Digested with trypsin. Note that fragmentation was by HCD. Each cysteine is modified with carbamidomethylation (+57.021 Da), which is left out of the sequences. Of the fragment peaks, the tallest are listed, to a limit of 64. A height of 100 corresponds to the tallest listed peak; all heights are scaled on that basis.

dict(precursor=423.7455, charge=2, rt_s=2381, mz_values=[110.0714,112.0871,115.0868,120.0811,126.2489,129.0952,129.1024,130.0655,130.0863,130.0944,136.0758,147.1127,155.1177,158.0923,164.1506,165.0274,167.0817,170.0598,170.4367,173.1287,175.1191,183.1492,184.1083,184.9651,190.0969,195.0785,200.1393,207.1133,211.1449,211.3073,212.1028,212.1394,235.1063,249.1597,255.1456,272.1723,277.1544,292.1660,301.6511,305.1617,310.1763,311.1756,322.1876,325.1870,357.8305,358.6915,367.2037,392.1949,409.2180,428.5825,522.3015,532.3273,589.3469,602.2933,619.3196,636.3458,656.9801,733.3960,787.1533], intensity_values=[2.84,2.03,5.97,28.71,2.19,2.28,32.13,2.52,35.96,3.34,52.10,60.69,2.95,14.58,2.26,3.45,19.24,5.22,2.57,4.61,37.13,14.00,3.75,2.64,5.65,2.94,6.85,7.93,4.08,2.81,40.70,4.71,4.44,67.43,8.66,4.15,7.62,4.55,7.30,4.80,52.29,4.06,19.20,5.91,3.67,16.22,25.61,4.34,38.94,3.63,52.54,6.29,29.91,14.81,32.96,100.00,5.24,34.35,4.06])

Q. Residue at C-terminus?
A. Arginine (R)

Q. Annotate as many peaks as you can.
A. 175.1191 -> y_1+ +R, 322.1876 -> y_2+ +F, 409.2180 -> y_3+ +S, 522.3015 -> y_4+ +L, 636.3458 -> y_5+ +N, 733.3960 -> y_6+ +P, 367.2037 -> y_6++, 211.1449 -> b_2+ +LP, 325.1870 -> b_3+ +N, 158.0923 -> y_1-NH3+, 305.1617 -> y_2-NH3+, 392.1949 -> y_3-NH3+, 619.3196 -> y_5-NH3+, 358.6915 -> y_6-NH3++, 183.1492 -> a_2+, 184.1083 -> int PN-CO, 207.1133 -> int SF-CO, 212.1028 -> int PN, 235.1063 -> int SF, 112.0871 -> imm(R-NH3), 120.0811 -> imm(F)

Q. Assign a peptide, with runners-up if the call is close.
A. LPNLSFR [high]

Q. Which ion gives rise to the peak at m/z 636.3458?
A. Peak m/z 636.3458 -> y_5+: the last 5 residues (NLSFR), charge 1+.